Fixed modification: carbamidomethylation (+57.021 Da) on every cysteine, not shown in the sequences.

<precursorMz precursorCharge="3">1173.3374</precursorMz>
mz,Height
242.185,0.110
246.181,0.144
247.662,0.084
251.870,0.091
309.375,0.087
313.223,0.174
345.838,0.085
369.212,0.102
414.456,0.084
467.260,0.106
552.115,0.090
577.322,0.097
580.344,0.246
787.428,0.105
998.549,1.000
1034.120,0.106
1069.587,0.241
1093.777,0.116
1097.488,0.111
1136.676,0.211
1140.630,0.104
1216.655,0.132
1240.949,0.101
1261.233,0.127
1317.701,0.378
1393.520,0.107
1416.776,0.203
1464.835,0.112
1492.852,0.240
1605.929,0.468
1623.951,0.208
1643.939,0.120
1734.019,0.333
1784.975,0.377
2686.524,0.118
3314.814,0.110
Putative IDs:
#1 IGGIGTVPVGRVETGVLKPGTLVTFAPPNLTTEVK | 90%
Mass error: -0.5 ppm
Bonds covered: 10 of 34
From protein: Elongation factor 1-alpha (LOC115578801, A0A671YY60)
Residues whose order the peaks leave open: I1-V16, P19-L22, P27-L30, T31-E33, V34-K35
Peak identities:
* 246.181 = y2
* 577.322 = y5
* 998.549 = y9
* 1069.587 = y10
* 1216.655 = y11
* 1317.701 = y12
* 1416.776 = y13
* 1784.975 = y17
* 1492.852 = b16
* 1605.929 = b17
* 1734.019 = b18
* 580.344 = b7-H2O
* 242.185 = internal-LK
* 369.212 = internal-PGTL

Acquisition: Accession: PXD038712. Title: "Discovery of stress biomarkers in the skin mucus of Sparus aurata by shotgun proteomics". Sample organism: Sparus aurata. Sample details: material: skin mucus; treatment: hypoxia. Protein digestion was performed with trypsin. Instrument | Q Exactive.